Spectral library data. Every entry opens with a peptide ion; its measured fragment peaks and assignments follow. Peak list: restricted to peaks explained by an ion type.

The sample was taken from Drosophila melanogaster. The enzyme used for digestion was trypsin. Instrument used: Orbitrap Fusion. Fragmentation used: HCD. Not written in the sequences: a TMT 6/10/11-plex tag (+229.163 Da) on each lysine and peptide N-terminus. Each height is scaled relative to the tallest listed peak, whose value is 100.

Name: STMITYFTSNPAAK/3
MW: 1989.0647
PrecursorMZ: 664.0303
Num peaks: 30
120.081 38 F immonium
136.076 48 Y immonium
141.102 6 PA-CO internal
169.097 7 PA internal
202.082 4 SN internal
230.170 42 whole tag
231.113 4 FT-H2O internal
249.123 6 FT internal
308.205 17 y4^2+
317.202 5 b1
376.276 70 y1
418.250 11 b2
447.313 92 y2
518.350 38 y3
521.296 6 a3
549.291 41 b3
615.403 100 y4
634.380 7 a4
662.375 38 b4
729.447 8 y5
735.428 4 a5
745.412 45 b5-H2O
763.423 64 b5
816.477 6 y6
898.492 9 a6
908.476 15 b6-H2O
917.527 3 y7
926.487 32 b6
1073.555 7 b7
1074.558 8 b7 isotope
Chance of being right: 0.99

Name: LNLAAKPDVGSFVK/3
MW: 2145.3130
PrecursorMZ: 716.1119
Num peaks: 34
228.135 3 NL internal
230.170 100 whole tag
315.260 17 a1
343.255 25 b1
376.276 40 y1
429.303 7 a2
457.298 28 b2
475.345 16 y2
500.340 4 AAK internal
535.361 43 b6^2+
542.388 12 a3
570.383 20 b3
613.425 5 LAAK internal
622.414 11 y3
641.402 84 b8^2+
690.936 6 b9^2+
709.447 10 y4
710.111 5 parent-H2O^3+
710.446 10 parent-H2O^3+ isotope
712.458 18 b5
717.941 7 y9^2+
719.446 5 b10^2+
753.460 9 y10^2+
762.963 7 b11^2+
766.468 26 y5
788.979 11 y11^2+
836.498 8 b12^2+
845.522 5 y12^2+
865.537 48 y6
886.032 6 b13^2+
902.543 13 y13^2+
980.562 4 y7
1069.716 6 b6
1077.617 47 y8
Chance of being right: 0.99

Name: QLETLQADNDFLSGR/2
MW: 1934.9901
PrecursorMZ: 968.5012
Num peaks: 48
120.081 9 F immonium
158.092 10 y1-NH3
175.119 20 y1
215.114 5 y2-NH3
230.077 5 DN internal
230.170 83 whole tag
232.140 7 y2
242.150 4 LQ internal
302.146 12 y3-NH3
319.172 10 y3
330.233 35 a1
345.103 5 DND internal
358.228 79 b1
377.145 7 NDF internal
415.229 4 y4-NH3
416.141 6 ADND internal
432.256 10 y4
443.317 9 a2
471.312 27 b2
572.360 10 a3
579.324 100 y5
600.355 54 b3
673.407 7 a4
677.324 4 y6-NH3
683.392 10 b4-H2O
694.352 8 y6
701.403 42 b4
786.492 8 a5
791.367 9 y7-NH3
796.477 8 b5-H2O
808.395 72 y7
814.487 30 b5
914.552 4 a6
923.422 10 y8
942.545 28 b6
959.495 5 parent-H2O^2+
959.992 12 parent-NH3^2+
994.458 17 y9
1013.583 8 b7
1105.491 8 y10-NH3
1122.517 11 y10
1128.609 14 b8
1235.599 13 y11
1336.648 21 y12
1340.654 5 b10-NH3
1357.679 12 b10
1465.689 14 y13
1578.775 16 y14
Chance of being right: 0.99